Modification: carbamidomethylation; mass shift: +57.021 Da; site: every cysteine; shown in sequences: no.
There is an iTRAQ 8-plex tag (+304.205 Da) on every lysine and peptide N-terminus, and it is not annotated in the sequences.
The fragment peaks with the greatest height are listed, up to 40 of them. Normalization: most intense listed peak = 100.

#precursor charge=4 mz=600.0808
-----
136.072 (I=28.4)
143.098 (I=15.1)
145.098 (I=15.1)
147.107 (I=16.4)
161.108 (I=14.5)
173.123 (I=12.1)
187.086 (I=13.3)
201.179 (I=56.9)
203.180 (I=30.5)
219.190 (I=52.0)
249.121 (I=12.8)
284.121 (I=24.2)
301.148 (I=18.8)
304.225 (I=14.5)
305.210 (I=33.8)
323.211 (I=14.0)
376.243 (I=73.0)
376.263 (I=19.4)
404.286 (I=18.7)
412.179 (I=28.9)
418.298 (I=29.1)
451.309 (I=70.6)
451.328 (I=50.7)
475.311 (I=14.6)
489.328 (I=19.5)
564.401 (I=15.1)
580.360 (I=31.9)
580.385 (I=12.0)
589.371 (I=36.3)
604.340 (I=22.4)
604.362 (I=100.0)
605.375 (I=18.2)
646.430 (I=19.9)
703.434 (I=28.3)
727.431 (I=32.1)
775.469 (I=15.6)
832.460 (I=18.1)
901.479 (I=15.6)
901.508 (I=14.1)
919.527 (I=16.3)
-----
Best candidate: ALDVESLNPGEQIFEK [secure]
PTMs: only the fixed ones
Cleavages seen: 8 of 15
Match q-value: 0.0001
Species: Arachis hypogaea
Observed mass: 2396.294 Da
Ions assigned:
284.121  int PGE
305.210  intact tag
376.243  b1
412.179  int PGEQ
451.309  y1
489.328  b2
580.360  y2
604.362  b3
703.434  b4
727.431  y3
832.460  b5
901.479  b6-H2O

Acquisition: Origin (species): Arachis hypogaea. The protein sample was treated with trypsin for digestion. Source instrument: TripleTOF 5600.